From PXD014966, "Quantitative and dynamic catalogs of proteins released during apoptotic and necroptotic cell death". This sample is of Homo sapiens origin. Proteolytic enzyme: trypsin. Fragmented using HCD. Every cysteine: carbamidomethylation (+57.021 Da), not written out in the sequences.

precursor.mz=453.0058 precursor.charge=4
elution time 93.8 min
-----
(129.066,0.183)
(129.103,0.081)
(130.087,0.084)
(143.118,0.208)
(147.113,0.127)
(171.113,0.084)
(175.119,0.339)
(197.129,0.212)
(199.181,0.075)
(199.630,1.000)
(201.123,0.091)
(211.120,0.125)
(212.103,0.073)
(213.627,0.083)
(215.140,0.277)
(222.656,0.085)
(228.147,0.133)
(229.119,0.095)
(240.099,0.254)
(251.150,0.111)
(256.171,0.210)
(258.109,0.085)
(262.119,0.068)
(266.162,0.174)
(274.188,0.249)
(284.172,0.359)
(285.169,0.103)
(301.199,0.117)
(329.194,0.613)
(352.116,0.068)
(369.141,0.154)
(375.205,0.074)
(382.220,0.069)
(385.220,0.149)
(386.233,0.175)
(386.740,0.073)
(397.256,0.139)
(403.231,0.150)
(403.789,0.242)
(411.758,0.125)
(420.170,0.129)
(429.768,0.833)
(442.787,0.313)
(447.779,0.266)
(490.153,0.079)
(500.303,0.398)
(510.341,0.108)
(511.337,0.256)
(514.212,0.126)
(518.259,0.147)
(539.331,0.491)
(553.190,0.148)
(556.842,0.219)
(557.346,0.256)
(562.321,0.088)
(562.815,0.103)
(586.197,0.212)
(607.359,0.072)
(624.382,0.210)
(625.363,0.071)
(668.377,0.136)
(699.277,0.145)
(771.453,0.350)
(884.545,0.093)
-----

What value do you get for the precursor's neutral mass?
Applying (m/z − 1.00728) × 4 yields 1807.994 Da.

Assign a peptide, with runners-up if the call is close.
ARTPLEQEIFNLLHK [0.99]

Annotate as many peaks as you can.
b3 (329.194), b5 (539.331), y2 (284.172), y6 (771.453), a5 (511.337), y5 (624.382), y6 2+ (386.233), y2-H2O (266.162), int(QEIF) (518.259), y3 (397.256), b6 (668.377), b2 (228.147), y1 (147.113), b2-NH3 (211.120), a3 (301.199), y4 (510.341), y9-NH3 2+ (562.815), y7 (884.545), y9-H2O 2+ (562.321), y1-NH3 (130.087), b4 2+ (213.627), y1-H2O (129.103), int(IFN) (375.205), y5-NH3 (607.359)

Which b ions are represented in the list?
b2, b3, b4, b5 and b6.

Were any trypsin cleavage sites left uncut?
n = 1; after R2.